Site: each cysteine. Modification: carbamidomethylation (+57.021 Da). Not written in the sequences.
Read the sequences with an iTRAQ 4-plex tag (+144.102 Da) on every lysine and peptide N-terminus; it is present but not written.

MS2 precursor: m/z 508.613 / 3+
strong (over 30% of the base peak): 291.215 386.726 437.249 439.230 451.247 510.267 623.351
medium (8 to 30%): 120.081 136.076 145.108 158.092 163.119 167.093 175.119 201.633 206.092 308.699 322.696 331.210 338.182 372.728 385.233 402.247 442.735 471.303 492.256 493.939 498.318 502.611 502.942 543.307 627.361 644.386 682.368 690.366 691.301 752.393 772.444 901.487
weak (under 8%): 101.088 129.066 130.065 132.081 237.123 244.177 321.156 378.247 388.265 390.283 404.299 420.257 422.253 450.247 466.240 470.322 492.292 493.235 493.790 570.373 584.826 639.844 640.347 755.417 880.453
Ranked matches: {"TRLEQEIATYR": 0.99}
Backbone bonds with an ion: 9 of 10 | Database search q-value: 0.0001
Fragment matches:
immonium Y: 136.08
whole tag: 145.11
y1-NH3: 158.09
y1: 175.12
b2^2+: 201.63
y2-NH3: 321.16
b4^2+: 322.70
y2: 338.18
b2-NH3: 385.23
b5^2+: 386.73
y3: 439.23
b6-NH3^2+: 442.74
b6^2+: 451.25
y4-H2O: 492.26
y4-NH3: 493.24
b3-NH3: 498.32
precursor-H2O^3+: 502.61
precursor-NH3^3+: 502.94
y4: 510.27
b8^2+: 543.31
b9-H2O^2+: 584.83
y5: 623.35
b4-NH3: 627.36
y10^2+: 639.84
y10^2+ M+1: 640.35
b4: 644.39
y6: 752.39
b5-NH3: 755.42
b5: 772.44
y7: 880.45
b6: 901.49

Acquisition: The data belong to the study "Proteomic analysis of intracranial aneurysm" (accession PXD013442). Species of origin: Homo sapiens. Sample details: material: brain vessel tissue; groups in itraq mix: control and three intracranial aneurysm subgroups (pooled). Enzymatic digestion was performed using trypsin. Fragmentation by HCD; spectra measured on LTQ Orbitrap.